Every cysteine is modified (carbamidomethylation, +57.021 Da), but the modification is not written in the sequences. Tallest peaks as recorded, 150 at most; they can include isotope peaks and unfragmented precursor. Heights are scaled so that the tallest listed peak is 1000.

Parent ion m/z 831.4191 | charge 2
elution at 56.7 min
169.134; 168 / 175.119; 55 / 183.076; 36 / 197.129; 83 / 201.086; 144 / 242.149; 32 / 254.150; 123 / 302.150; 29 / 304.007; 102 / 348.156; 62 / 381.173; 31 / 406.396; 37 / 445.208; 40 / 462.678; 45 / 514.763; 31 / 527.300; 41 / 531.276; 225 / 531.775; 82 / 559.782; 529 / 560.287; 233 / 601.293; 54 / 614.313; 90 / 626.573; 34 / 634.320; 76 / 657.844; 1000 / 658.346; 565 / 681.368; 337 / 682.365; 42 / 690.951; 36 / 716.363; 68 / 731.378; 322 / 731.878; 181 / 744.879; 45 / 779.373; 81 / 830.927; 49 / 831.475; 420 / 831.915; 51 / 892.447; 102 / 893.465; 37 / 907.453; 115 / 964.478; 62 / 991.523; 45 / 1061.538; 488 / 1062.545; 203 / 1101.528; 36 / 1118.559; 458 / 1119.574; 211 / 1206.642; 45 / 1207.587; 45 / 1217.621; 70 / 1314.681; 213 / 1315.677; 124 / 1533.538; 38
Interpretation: EAFPVGPGPEPGPPASR (secure)
Modifications: none
Formula: C75H112N20O23
Theoretical neutral mass: 1660.8209 Da
Mass error: +1.6 ppm
Intensity explained: 75%
Backbone bonds with an ion: 8 of 16
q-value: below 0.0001
Source protein: ARVCF delta catenin family member (ARVCF, A0A3Q1LPQ8)
Residues: 242-258
Taxon: Bos taurus
Residues the ladder does not order: E1-A2, G8-E10, P11-S16
Assigned peaks: 175.119 y1, 681.368 y7, 964.478 y10, 1061.538 y11, 531.276 y11^2, 1118.559 y12, 559.782 y12^2, 1217.621 y13, 1314.681 y14, 657.844 y14^2, 731.378 y15^2, 201.086 b2, 348.156 b3, 445.208 b4, 601.293 b6, 1101.528 y12-NH3, 183.076 b2-H2O, 169.134 internal PV-CO, 197.129 internal PV, 254.150 internal PVG, 531.775 y11^2 M+1, 560.287 y12^2 M+1, 658.346 y14^2 M+1, 731.878 y15^2 M+1, 1062.545 y11 M+1, 1315.677 y14 M+1

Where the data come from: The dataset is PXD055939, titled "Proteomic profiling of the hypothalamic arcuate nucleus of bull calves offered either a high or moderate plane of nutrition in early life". The sample originates from Bos taurus. The sample: material: hypothalamic arcuate nucleus. The digestion used trypsin. Data were collected with HCD fragmentation on Q Exactive HF.